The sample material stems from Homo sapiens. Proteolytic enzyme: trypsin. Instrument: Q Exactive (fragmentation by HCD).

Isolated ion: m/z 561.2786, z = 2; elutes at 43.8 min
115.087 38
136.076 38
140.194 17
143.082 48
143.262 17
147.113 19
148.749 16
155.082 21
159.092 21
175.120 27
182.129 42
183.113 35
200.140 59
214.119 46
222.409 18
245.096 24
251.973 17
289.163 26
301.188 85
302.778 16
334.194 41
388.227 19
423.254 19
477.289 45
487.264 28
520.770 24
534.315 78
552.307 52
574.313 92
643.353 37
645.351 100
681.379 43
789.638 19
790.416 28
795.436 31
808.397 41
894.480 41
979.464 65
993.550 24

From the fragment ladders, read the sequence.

Neutral mass 1120.543 Da (precursor m/z 561.2786, 2+).

y ions: C-terminus first, starting mass water plus a proton (19.018):
y1 175.120: +156.102 = R
y2 289.163: +114.043 = N
y3 388.227: +99.064 = V
y4 574.313: +186.086 = W
y5 645.351: +71.038 = A
y6 808.397: +163.046 = Y
y8 979.464: +171.067 = a gap that fits G + N (order open)
From the final y ion to the full peptide (MH+): 142.09 = a mass that would fit A + A

Putting the steps together: (142.09 Da)(171.067 Da)YAWVNR. This is not a full sequence.

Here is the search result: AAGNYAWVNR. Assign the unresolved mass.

142.09: AA, 142.074 by calculation
171.067: GN, 171.064 by calculation
The peptide's calculated mass is 1120.541 Da.

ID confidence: near certain
Peak identities:
- 645.35: y5
- 574.31: y4
- 979.46: y8
- 143.08: b2
- 808.40: y6
- 115.09: a2
- 136.08: immonium Y
- 175.12: y1
- 289.16: y2
- 159.09: immonium W
- 388.23: y3